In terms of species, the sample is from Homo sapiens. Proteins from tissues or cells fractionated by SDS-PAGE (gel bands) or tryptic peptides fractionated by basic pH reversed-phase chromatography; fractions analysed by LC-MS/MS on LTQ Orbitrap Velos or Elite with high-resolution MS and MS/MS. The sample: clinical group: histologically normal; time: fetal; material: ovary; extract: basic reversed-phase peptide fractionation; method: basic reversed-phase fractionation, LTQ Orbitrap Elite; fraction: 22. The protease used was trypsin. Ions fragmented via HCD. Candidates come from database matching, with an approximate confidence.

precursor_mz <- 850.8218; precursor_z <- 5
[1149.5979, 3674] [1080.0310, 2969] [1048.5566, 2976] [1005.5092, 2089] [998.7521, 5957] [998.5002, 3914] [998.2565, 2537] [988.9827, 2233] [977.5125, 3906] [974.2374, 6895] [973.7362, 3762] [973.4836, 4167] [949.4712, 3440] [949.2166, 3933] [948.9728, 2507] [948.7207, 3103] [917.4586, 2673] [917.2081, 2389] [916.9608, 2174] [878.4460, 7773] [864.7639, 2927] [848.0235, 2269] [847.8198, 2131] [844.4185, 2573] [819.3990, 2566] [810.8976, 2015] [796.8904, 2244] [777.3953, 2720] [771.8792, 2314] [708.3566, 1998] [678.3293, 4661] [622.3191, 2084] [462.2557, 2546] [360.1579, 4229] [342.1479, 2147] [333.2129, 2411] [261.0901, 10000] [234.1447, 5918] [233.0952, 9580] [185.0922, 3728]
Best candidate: EMVVQVEREKTEAEPTHVNEEKLEHETAVTVSEEVSK
Certainty: 0.90
Also possible: none
Modified residues: none
Formula: C179H293N49O68S
Calculated monoisotopic mass: 4249.0696 Da
Precursor error: +0.7 ppm
Share of listed intensity explained: 51%
Protein: A-kinase anchor protein 12 (AKAP12, Q02952)
Residues: 1336-1372
Taxon: Homo sapiens
Precursor neutral mass: 4249.073 Da
Order not shown by the fragments: E1-M2, V4-E14, P15-E24, H25-E26, S32-E33, S36-K37
What each peak is: 234.1447 [y(2)], 333.2129 [y(3)], 462.2557 [y(4)], 678.3293 [y(6)], 777.3953 [y(7)], 878.4460 [y(8)], 977.5125 [y(9)], 1048.5566 [y(10)], 1149.5979 [y(11)], 708.3566 [y(13) 2+], 864.7639 [y(23) 3+], 261.0901 [b(2)], 360.1579 [b(3)], 948.9728 [y(17)-H2O 2+], 949.4712 [y(17)-NH3 2+], 342.1479 [b(3)-H2O], 233.0952 [a(2)]